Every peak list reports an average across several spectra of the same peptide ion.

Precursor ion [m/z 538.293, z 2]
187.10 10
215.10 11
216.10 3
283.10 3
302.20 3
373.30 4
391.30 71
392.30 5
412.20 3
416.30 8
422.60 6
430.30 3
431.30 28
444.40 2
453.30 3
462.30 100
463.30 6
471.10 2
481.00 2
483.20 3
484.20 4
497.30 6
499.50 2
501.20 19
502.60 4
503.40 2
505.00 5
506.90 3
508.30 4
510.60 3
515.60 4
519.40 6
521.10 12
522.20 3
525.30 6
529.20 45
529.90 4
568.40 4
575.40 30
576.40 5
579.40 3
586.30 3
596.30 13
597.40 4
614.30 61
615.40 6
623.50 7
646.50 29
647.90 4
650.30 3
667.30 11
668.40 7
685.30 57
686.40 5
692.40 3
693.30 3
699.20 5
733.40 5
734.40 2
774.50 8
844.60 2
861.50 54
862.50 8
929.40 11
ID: DVSQALAPFK [firm]
Formula: C49H78N12O15 | Monoisotopic mass: 1074.5710 Da | Share of listed intensity explained: 81% | Bond coverage: 7 of 9 | Order not shown by the fragments: D1-V2, P8-F9
Fragment assignments: 391.30 = y3+, 462.30 = y4+, 575.40 = y5+, 646.50 = y6+, 774.50 = y7+, 861.50 = y8+, 431.30 = y8++, 215.10 = b2+, 302.20 = b3+, 430.30 = b4+, 501.20 = b5+, 614.30 = b6+, 685.30 = b7+, 929.40 = b9+, 373.30 = y3-H2O+, 412.20 = b4-H2O+, 483.20 = b5-H2O+, 484.20 = b5-NH3+, 596.30 = b6-H2O+, 667.30 = b7-H2O+, 187.10 = a2+, 586.30 = a6+, 529.20 = prec-H2O++, 392.30 = y3+ M+1, 463.30 = y4+ M+1, 576.40 = y5+ M+1, 615.40 = b6+ M+1, 686.40 = b7+ M+1, 862.50 = y8+ M+1

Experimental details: Material from Schizosaccharomyces pombe was analysed. The experiment used CID for fragmentation. Fragment tolerance: 0.5 m/z.